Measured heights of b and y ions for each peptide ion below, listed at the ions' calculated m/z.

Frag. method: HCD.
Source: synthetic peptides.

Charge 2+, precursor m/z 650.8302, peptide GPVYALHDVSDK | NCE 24
1. 1047.51;1.00 [y9]
2. 524.26;0.93 [y9(2+)]
3. 700.33;0.93 [y6]
4. 884.45;0.91 [y8]
5. 254.15;0.87 [b3]
6. 155.08;0.74 [b2]
7. 813.41;0.72 [y7]
8. 448.24;0.40 [y4]
9. 349.17;0.39 [y3]
10. 488.25;0.39 [b5]
11. 563.27;0.38 [y5]
12. 601.33;0.35 [b6]
13. 622.32;0.31 [y11(2+)]
14. 147.11;0.28 [y1]
15. 417.21;0.28 [b4]
16. 573.79;0.26 [y10(2+)]
17. 853.42;0.26 [b8]
18. 1146.58;0.25 [y10]
19. 1154.55;0.23 [b11]
20. 738.39;0.22 [b7]
21. 952.49;0.22 [b9]
22. 262.14;0.17 [y2]
23. 1039.52;0.10 [b10]
24. 442.73;0.04 [y8(2+)]
25. 577.78;0.04 [b11(2+)]
26. 407.21;0.02 [y7(2+)]

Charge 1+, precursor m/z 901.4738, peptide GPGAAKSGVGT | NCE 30
1. 725.39;1.00 [b9]
2. 354.18;0.64 [b5]
3. 482.27;0.47 [b6]
4. 548.30;0.38 [y6]
5. 569.30;0.28 [b7]
6. 283.14;0.25 [b4]
7. 626.33;0.23 [b8]
8. 782.42;0.22 [b10]
9. 619.34;0.18 [y7]
10. 747.40;0.08 [y9]
11. 690.38;0.05 [y8]
12. 155.08;0.04 [b2]
13. 212.10;0.04 [b3]
14. 844.45;0.04 [y10]

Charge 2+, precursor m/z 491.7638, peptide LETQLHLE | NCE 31
1. 740.39;1.00 [y6]
2. 243.13;0.58 [b2]
3. 398.20;0.55 [y3]
4. 869.44;0.35 [y7]
5. 511.29;0.30 [y4]
6. 722.38;0.14 [b6]
7. 261.14;0.11 [y2]
8. 148.06;0.07 [y1]

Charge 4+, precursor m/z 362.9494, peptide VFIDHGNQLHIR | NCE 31
1. 425.26;1.00 [y3]
2. 837.47;0.82 [y7]
3. 175.12;0.52 [y1]
4. 487.77;0.51 [y8(2+)]
5. 288.20;0.46 [y2]
6. 545.28;0.33 [y9(2+)]
7. 538.35;0.32 [y4]
8. 325.51;0.27 [y8(3+)]
9. 213.13;0.24 [y3(2+)]
10. 780.45;0.16 [y6]
11. 363.86;0.14 [y9(3+)]
12. 419.24;0.14 [y7(2+)]
13. 666.40;0.12 [y5]
14. 401.55;0.07 [y10(3+)]
15. 247.14;0.04 [b2]
16. 269.68;0.03 [y4(2+)]
17. 390.73;0.03 [y6(2+)]
18. 601.82;0.03 [y10(2+)]

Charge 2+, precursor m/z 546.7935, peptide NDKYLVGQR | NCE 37
1. 735.41;1.00 [y6]
2. 572.35;0.88 [y5]
3. 459.27;0.47 [y4]
4. 360.20;0.35 [y3]
5. 175.12;0.19 [y1]
6. 863.51;0.14 [y7]
7. 521.24;0.13 [b4]
8. 230.08;0.09 [b2]
9. 432.26;0.09 [y7(2+)]
10. 358.17;0.05 [b3]
11. 303.18;0.03 [y2]
12. 489.77;0.03 [y8(2+)]
13. 634.32;0.03 [b5]
14. 978.54;0.02 [y8]

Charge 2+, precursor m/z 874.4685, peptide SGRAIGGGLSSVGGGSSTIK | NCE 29
1. 856.46;1.00 [b10]
2. 1042.56;1.00 [b12]
3. 147.11;0.50 [y1]
4. 260.20;0.50 [y2]
5. 706.37;0.50 [y8]

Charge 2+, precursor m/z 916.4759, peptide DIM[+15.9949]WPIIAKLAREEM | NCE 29
1. 376.15;1.00 [b3]
2. 1270.72;0.57 [y11]
3. 229.12;0.49 [b2]
4. 802.42;0.42 [y13(2+)]
5. 635.86;0.30 [y11(2+)]
6. 728.90;0.24 [y12(2+)]
7. 947.50;0.22 [y8]
8. 841.95;0.16 [b14(2+)]
9. 858.96;0.16 [y14(2+)]
10. 562.23;0.14 [b4]
11. 748.37;0.14 [y6]
12. 876.46;0.14 [y7]
13. 1060.58;0.09 [y9]
14. 1173.67;0.05 [y10]
15. 564.24;0.04 [y4]
16. 634.86;0.04 [b11(2+)]
17. 659.29;0.04 [b5]
18. 777.43;0.04 [b13(2+)]
19. 1456.80;0.04 [y12]
20. 150.06;0.03 [y1]
21. 712.91;0.03 [b12(2+)]

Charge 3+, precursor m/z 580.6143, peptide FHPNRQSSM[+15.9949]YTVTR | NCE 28
1. 728.35;1.00 [y12(2+)]
2. 285.13;0.39 [b2]
3. 873.41;0.01 [y7]

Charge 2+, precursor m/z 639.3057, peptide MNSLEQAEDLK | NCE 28
1. 1032.52;1.00 [y9]
2. 832.40;0.97 [y7]
3. 246.09;0.72 [b2]
4. 703.36;0.43 [y6]
5. 945.49;0.42 [y8]
6. 333.12;0.39 [b3]
7. 575.30;0.32 [y5]
8. 1146.56;0.30 [y10]
9. 260.20;0.28 [y2]
10. 375.22;0.17 [y3]
11. 504.27;0.17 [y4]
12. 147.11;0.14 [y1]
13. 573.79;0.06 [y10(2+)]
14. 446.21;0.05 [b4]
15. 516.76;0.04 [y9(2+)]
16. 774.35;0.03 [b7]
17. 1018.41;0.03 [b9]
18. 473.25;0.02 [y8(2+)]
19. 416.71;0.01 [y7(2+)]

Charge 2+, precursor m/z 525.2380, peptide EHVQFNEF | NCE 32
1. 166.09;1.00 [y1]
2. 494.24;0.69 [b4]
3. 366.18;0.67 [b3]
4. 267.11;0.64 [b2]
5. 641.30;0.31 [b5]
6. 755.35;0.31 [b6]
7. 884.39;0.19 [b7]
8. 295.13;0.03 [y2]
9. 378.18;0.02 [b6(2+)]
10. 442.70;0.02 [b7(2+)]

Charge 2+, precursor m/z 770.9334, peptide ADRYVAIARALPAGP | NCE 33
1. 677.90;1.00 [y13(2+)]
2. 341.18;0.32 [y4]
3. 343.17;0.18 [b3]
4. 1198.69;0.17 [y12]
5. 173.09;0.16 [y2]
6. 936.56;0.15 [y10]
7. 1035.63;0.10 [y11]
8. 116.07;0.09 [y1]
9. 600.85;0.09 [b11(2+)]
10. 713.40;0.09 [b14(2+)]
11. 508.79;0.08 [b9(2+)]
12. 684.89;0.06 [b13(2+)]
13. 752.44;0.06 [y8]
14. 244.13;0.04 [y3]
15. 544.30;0.04 [b10(2+)]
16. 789.43;0.04 [b7]
17. 865.53;0.04 [y9]
18. 187.07;0.03 [b2]
19. 454.27;0.03 [y5]
20. 676.34;0.03 [b6]
21. 506.24;0.02 [b4]
22. 605.30;0.02 [b5]
23. 649.37;0.02 [b12(2+)]
24. 681.40;0.02 [y7]
25. 735.41;0.02 [y14(2+)]
26. 860.46;0.02 [b8]
27. 1016.56;0.01 [b9]
28. 1200.68;0.01 [b11]

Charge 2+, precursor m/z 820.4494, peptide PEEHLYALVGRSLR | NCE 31
1. 707.40;1.00 [y12(2+)]
2. 642.88;0.93 [y11(2+)]
3. 175.12;0.61 [y1]
4. 606.29;0.40 [b5]
5. 493.20;0.30 [b4]
6. 1034.61;0.23 [y9]
7. 769.35;0.19 [b6]
8. 356.15;0.18 [b3]
9. 871.55;0.16 [y8]
10. 840.39;0.15 [b7]
11. 227.10;0.13 [b2]
12. 375.24;0.13 [y3]
13. 1465.78;0.13 [b13]
14. 771.92;0.11 [y13(2+)]
15. 800.51;0.09 [y7]
16. 953.47;0.09 [b8]
17. 1147.69;0.09 [y10]
18. 588.36;0.08 [y5]
19. 687.43;0.08 [y6]
20. 288.20;0.06 [y2]
21. 574.35;0.06 [y10(2+)]
22. 1052.54;0.06 [b9]
23. 531.34;0.04 [y4]
24. 733.39;0.04 [b13(2+)]
25. 1265.66;0.04 [b11]
26. 676.85;0.03 [b12(2+)]
27. 1352.70;0.03 [b12]
28. 517.81;0.02 [y9(2+)]
29. 633.34;0.02 [b11(2+)]
30. 1284.75;0.02 [y11]